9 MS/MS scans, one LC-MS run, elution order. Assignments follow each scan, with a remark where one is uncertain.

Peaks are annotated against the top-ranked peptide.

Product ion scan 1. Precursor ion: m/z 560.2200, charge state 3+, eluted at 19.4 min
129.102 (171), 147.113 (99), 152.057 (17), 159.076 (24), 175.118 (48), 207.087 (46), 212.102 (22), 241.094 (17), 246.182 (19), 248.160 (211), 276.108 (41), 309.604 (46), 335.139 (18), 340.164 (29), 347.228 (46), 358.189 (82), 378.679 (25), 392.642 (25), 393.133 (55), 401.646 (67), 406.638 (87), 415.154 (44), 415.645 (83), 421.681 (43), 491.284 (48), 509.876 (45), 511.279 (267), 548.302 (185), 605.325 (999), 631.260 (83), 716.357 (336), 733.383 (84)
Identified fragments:
- 147.113: y1+ +K
- 248.160: y2+ +T
- 347.228: y3+ +V
- 491.284: y5+ +GS
- 548.302: y6+ +G
- 605.325: y7+ +G
- 733.383: y8+ +Q
- 159.076: b2+ +AS
- 129.102: y1-H2O+
- 716.357: y8-NH3+
- 358.189: y8-H2O++
Assignment: ASS(ph)HSS(ph)QTQGGGSVTK (30%) / ASSHS(ph)S(ph)QTQGGGSVTK (25%) / ASS(ph)HS(ph)SQTQGGGSVTK (20%) / AS(ph)SHSS(ph)QTQGGGSVTK (5%)
Protein match: Prelamin-A/C (LMNA, P02545)

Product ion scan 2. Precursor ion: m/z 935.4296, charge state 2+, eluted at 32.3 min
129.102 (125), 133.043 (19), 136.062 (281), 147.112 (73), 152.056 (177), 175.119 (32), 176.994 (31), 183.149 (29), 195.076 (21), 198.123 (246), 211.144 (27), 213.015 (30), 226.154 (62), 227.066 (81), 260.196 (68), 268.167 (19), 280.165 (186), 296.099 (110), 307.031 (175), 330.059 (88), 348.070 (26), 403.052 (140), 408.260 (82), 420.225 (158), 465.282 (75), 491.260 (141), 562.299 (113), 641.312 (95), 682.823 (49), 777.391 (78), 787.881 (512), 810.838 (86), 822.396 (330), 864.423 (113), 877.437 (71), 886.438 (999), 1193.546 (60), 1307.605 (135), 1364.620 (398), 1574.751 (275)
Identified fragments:
- 147.112: y1+ +K
- 260.196: y2+ +L
- 420.225: y3+ +C(cam)
- 491.260: y4+ +A
- 562.299: y5+ +A
- 777.391: y7+ +SQ
- 864.423: y8+ +S
- 1193.546: y13+
- 1307.605: y15+ +GG
- 1364.620: y16+ +G
- 1574.751: y18+ +PL
- 787.881: y18++
- 296.099: b2+ +KS(ph)
- 129.102: y1-H2O+
- 822.396: y19-H3PO4++
- 198.123: b2-H3PO4+
- 408.260: b4-H3PO4+
- 465.282: b5-H3PO4+
- 641.312: b16-H3PO4++
- 886.438: precursor-H3PO4++
- 183.149: int(PL-CO)
- 211.144: int(PL)
- 268.167: int(PLG)
- 133.043: immonium C(cam)
Assignment: KS(ph)PLGGGGGSGASSQAAC(cam)LK (99%)
Backbone bonds with an ion: 11 of 19
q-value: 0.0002
Protein match: Male-specific lethal 1 homolog (MSL1, Q68DK7)
Order not shown by the fragments: K1-S2, P3-L4, G8-A12, S14-Q15

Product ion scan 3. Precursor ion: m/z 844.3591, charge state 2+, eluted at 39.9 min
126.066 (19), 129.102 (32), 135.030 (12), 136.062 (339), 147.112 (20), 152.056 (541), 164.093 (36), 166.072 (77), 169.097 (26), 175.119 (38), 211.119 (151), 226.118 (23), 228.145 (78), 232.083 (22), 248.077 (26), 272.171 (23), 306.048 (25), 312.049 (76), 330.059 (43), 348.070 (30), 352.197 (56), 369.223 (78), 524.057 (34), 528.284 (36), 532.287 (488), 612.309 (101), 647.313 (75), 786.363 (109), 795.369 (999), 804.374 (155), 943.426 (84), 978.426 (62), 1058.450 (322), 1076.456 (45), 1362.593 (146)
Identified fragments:
- 175.119: y1+ +R
- 272.171: y2+ +P
- 369.223: y3+ +P
- 532.287: y4+ +Y
- 647.313: y5+ +D
- 228.145: b2+ +AR
- 612.309: b6+
- 352.197: y3-NH3+
- 978.426: y8-H3PO4+
- 1362.593: y12-H3PO4+
- 211.119: b2-NH3+
- 943.426: b9-H3PO4+
- 1058.450: b10-H3PO4+
- 795.369: precursor-H3PO4++
- 169.097: int(PA)
Assignment: ARPATDS(ph)FDDYPPR (99%)
Backbone bonds with an ion: 7 of 13
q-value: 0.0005
Protein match: Eukaryotic translation initiation factor 4B (EIF4B, P23588)
Order not shown by the fragments: A1-R2, P3-D6, S7-D9

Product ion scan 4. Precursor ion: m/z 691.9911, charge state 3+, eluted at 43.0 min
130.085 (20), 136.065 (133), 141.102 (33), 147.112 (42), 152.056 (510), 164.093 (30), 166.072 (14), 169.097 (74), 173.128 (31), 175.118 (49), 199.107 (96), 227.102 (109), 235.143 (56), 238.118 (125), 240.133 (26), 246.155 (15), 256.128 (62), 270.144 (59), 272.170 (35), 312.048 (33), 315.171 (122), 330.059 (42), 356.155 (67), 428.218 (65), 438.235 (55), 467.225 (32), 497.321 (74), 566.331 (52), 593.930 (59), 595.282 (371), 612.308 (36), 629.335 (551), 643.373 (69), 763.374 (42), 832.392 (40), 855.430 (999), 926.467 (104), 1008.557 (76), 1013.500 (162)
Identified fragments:
- 175.118: y1+ +R
- 246.155: y2+ +A
- 629.335: y6+
- 315.171: y6++
- 855.430: y8+ +PE
- 428.218: y8++
- 926.467: y9+ +A
- 1013.500: y10+ +S
- 612.308: y6-NH3+
- 356.155: b4-H3PO4+
- 595.282: b7-H3PO4+
- 763.374: b9-H3PO4+
- 141.102: int(PA-CO)
- 169.097: int(PA)
- 199.107: int(PE-CO)
- 227.102: int(PE)
- 238.118: int(PAS-H2O)
- 240.133: int(PAA)
- 256.128: int(PAS)
Assignment: AQSS(ph)PAAPASLSAPEPASQAR (65%) / AQS(ph)SPAAPASLSAPEPASQAR (20%)
Protein match: Histone deacetylase 7 (HDAC7, Q8WUI4)

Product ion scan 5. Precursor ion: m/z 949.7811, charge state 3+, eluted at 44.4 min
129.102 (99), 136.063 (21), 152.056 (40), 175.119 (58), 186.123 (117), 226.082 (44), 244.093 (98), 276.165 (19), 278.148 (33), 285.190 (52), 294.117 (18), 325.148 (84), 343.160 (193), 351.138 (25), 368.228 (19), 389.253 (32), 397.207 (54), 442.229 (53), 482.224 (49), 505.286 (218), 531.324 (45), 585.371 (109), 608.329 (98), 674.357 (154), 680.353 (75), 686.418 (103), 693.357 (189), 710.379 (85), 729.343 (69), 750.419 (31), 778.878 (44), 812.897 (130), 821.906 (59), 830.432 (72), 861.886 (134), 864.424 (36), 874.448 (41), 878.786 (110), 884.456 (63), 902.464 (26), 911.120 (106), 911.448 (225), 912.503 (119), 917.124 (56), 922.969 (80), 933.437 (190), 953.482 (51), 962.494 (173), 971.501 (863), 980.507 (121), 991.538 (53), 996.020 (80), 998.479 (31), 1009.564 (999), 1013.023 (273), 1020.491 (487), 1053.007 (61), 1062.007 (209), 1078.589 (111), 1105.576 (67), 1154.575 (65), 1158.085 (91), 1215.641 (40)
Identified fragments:
- 175.119: y1+ +R
- 276.165: y2+ +T
- 389.253: y3+ +L
- 585.371: y5+ +PV
- 686.418: y6+ +T
- 1009.564: y9+ +PPE
- 505.286: y9++
- 729.343: y13++
- 778.878: y14++ +V
- 1020.491: y19++
- 244.093: b2+ +QD
- 343.160: b3+ +V
- 442.229: b4+ +V
- 186.123: y3-H2O++
- 1078.589: y10-H3PO4+
- 1215.641: y11-H3PO4+
- 608.329: y11-H3PO4++
- 680.353: y13-H3PO4++
- 874.448: y17-H3PO4++
- 922.969: y18-H3PO4++
- 971.501: y19-H3PO4++
- 1062.007: y20-H3PO4++
- 1154.575: y22-H3PO4++
- 226.082: b2-H2O+
- 325.148: b3-H2O+
- 482.224: b5-NH3+
- 710.379: b7-H3PO4+
- 917.124: precursor-H3PO4+++
- 285.190: int(VGK)
Assignment: QDVVGKT(ph)PPSTTVGSHS(ph)PPETPVLTR (99%)
Backbone bonds with an ion: 12 of 25
Protein match: MYND-type zinc finger-containing chromatin reader ZMYND8 (ZMYND8, Q9ULU4)
Order not shown by the fragments: Q1-D2, G5-T7, P8-T12, G14-S17, P18-E20, P22-V23

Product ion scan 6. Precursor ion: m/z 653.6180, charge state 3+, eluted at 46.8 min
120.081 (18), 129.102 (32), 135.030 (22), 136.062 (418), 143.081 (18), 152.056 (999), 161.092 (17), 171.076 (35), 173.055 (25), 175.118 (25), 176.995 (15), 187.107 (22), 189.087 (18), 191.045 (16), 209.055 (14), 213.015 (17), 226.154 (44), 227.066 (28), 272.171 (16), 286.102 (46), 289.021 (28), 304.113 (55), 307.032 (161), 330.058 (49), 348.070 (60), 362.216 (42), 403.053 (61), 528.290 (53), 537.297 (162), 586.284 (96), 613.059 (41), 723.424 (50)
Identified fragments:
- 175.118: y1+ +R
- 272.171: y2+ +P
- 723.424: y6+
- 362.216: y6++
- 586.284: y10++
- 189.087: b2+ +ST
- 304.113: b3+ +D
- 537.297: y10-H3PO4++
- 171.076: b2-H2O+
- 286.102: b3-H2O+
- 161.092: a2+
- 120.081: immonium F
Assignment: STDVGFT(ph)PPSS(ph)PPTRPR (70%) / STDVGFT(ph)PPS(ph)SPPTRPR (15%)
Protein match: Kinesin-like protein KIF21B (KIF21B, O75037)

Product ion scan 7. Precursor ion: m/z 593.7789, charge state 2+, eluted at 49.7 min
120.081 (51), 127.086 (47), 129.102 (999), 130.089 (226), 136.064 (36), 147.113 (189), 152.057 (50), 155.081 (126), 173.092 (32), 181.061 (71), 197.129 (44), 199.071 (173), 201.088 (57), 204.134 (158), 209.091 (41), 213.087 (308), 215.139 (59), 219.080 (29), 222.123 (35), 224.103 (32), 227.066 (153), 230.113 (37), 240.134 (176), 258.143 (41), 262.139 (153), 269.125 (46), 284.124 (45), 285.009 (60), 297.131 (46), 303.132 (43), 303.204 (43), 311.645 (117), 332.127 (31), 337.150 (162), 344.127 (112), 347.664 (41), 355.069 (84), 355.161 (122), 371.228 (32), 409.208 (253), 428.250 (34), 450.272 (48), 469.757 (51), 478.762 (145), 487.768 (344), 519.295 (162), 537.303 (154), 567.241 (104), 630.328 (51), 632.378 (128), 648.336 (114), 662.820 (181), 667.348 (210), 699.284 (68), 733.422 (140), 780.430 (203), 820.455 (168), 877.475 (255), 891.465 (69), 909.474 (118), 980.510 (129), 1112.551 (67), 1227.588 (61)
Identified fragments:
- 147.113: y1+ +K
- 204.134: y2+ +G
- 303.204: y3+ +V
- 450.272: y4+ +F
- 269.125: b4+
- 129.102: y1-H2O+
- 130.089: y1-NH3+
- 519.295: y5-H3PO4+
- 632.378: y6-H3PO4+
- 733.422: y7-H3PO4+
- 820.455: y8-H3PO4+
- 877.475: y9-H3PO4+
- 487.768: y10-H3PO4++
- 120.081: immonium F
Assignment: GGPGSTLS(ph)FVGK (80%) / GGPGST(ph)LSFVGK (15%)
Protein match: Telomerase RNA component interacting RNase (TRIR, Q9BQ61)

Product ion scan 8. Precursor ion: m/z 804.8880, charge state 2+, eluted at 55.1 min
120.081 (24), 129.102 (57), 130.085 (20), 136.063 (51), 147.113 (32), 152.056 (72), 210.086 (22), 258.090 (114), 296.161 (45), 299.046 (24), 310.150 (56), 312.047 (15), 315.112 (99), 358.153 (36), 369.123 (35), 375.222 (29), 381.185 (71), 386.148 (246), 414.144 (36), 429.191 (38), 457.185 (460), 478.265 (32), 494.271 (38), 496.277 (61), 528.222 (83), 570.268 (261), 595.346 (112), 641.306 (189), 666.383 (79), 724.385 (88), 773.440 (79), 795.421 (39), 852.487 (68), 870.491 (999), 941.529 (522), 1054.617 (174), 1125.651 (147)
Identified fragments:
- 147.113: y1+ +K
- 375.222: y3+ +VE
- 773.440: y7+
- 870.491: y8+ +P
- 941.529: y9+ +A
- 1054.617: y10+ +I
- 1125.651: y11+ +A
- 299.046: b2+ +S(ph)M
- 129.102: y1-H2O+
- 130.085: y1-NH3+
- 852.487: y8-H2O+
- 258.090: b3-H3PO4+
- 315.112: b4-H3PO4+
- 386.148: b5-H3PO4+
- 457.185: b6-H3PO4+
- 570.268: b7-H3PO4+
- 641.306: b8-H3PO4+
- 296.161: int(PPT)
- 496.277: int(PPTSL)
- 595.346: int(PPTSLV)
Assignment: S(ph)MGGAAIAPPTSLVEK (99%)
Backbone bonds with an ion: 8 of 15
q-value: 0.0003
Protein match: Splicing factor 45 (RBM17, Q96I25)
Order not shown by the fragments: S1-M2, G3-A5, P10-L13, V14-E15

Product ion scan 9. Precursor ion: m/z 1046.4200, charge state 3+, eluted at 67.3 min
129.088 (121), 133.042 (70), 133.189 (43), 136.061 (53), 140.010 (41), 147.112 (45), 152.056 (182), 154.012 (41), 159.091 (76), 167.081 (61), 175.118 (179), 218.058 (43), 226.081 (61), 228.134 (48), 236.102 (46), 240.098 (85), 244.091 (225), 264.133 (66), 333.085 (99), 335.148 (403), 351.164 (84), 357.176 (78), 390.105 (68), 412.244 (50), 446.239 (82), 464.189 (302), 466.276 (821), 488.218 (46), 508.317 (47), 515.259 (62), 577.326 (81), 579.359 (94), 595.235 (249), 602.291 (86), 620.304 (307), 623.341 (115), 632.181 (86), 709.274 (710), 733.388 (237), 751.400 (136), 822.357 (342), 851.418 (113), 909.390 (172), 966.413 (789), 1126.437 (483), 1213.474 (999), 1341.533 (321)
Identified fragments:
- 175.118: y1+ +R
- 335.148: y2+ +C(cam)
- 464.189: y3+ +E
- 595.235: y4+ +M
- 709.274: y5+ +N
- 822.357: y6+ +L
- 909.390: y7+ +S
- 966.413: y8+ +G
- 1126.437: y9+ +C(cam)
- 1213.474: y10+ +S
- 1341.533: y12+ +GA
- 244.091: b3-H3PO4+
- 751.400: b8-H3PO4+
- 218.058: int(GC(cam))
- 228.134: int(LN)
- 333.085: int(GC(cam)D)
- 357.176: int(LDQ)
- 390.105: int(GC(cam)DG)
- 488.218: int(LNME)
- 623.341: int(PPSLLD)
- 133.042: immonium C(cam)
Assignment: SSS(ph)PPSLLDQLQMGC(cam)DGASC(cam)GSLNMEC(cam)R (55%) / SS(ph)SPPSLLDQLQMGC(cam)DGASC(cam)GSLNMEC(cam)R (15%) / SSSPPS(ph)LLDQLQMGC(cam)DGASC(cam)GSLNMEC(cam)R (15%) / S(ph)SSPPSLLDQLQMGC(cam)DGASC(cam)GSLNMEC(cam)R (10%)
Protein match: Peroxisome proliferator-activated receptor delta (PPARD, Q03181)

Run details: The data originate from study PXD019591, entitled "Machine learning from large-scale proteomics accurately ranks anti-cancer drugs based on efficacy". This sample is of Homo sapiens origin. Proteomic and phosphoproteomic profiling of a panel of AML, esophageal and hepatocellular carcinoma cell lines, each grown in three independent cultures, to train a machine learning model that ranks anti-cancer drugs by efficacy. Runs are basal profiles without drug treatment. Urea lysis, trypsin digestion, Oasis HLB desalting, TiO2 phosphopeptide enrichment; LC-MS/MS on Dionex UltiMate 3000 with Q Exactive Plus, 60 min gradient, data-dependent HCD acquisition. Experimental condition: material: cancer cell line. Digestion: trypsin. MS/MS acquired on Q Exactive Plus.